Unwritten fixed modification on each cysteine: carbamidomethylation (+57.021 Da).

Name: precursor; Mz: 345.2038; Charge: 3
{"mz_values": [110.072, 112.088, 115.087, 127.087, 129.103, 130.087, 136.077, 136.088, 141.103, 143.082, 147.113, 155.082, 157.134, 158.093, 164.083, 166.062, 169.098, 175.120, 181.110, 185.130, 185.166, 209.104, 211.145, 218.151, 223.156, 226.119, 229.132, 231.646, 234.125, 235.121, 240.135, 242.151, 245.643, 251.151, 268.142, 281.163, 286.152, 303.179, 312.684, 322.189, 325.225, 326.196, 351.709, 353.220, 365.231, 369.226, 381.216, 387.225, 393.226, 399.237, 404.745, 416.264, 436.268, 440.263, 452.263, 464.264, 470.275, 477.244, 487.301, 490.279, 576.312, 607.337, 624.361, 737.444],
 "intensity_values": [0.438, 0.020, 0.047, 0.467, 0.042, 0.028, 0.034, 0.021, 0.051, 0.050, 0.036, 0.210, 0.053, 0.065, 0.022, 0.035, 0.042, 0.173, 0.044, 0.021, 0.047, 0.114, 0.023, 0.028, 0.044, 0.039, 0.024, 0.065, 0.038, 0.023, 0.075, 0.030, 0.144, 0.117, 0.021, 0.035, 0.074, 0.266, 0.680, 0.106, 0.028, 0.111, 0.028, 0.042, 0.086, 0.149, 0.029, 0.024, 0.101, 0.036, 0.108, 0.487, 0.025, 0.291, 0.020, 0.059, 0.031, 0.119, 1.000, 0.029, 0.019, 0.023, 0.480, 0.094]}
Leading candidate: GPAALHALGAR
Confidence: 0.99
Elemental formula: C45H76N16O12
Share of listed intensity explained: 85%
Bonds covered: 9 of 10
Protein match: ATPase family gene 2 protein homolog B (AFG2B, Q9BVQ7)
Location: 32-42
Order not fixed by the main ion series: G9-A10
Explained peaks: 110.072 imm. H; 112.088 imm. R-NH3; 115.087 internal AA-CO; 127.087 a2; 141.103 internal PA-CO; 143.082 internal AA; 155.082 b2; 157.134 internal AL-CO; 158.093 y1-NH3; 169.098 internal PA; 175.120 y1; 181.110 internal HA-CO; 185.130 internal AL; 209.104 internal HA; 223.156 internal LH-CO; 226.119 b3; 229.132 y2-NH3; 240.135 internal PAA; 242.151 internal ALG; 251.151 internal LH; 286.152 y3-NH3; 303.179 y3; 312.684 y6++; 322.189 internal ALH; 326.196 y10+++; 353.220 internal PAAL; 369.226 y7++; 393.226 internal AALH; 399.237 y4-NH3; 404.745 y8++; 416.264 y4; 440.263 y9++; 470.275 y5-NH3; 487.301 y5; 490.279 internal PAALH; 607.337 y6-NH3; 624.361 y6; 737.444 y7

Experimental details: The sample material stems from Homo sapiens. Which fragmentation method? HCD.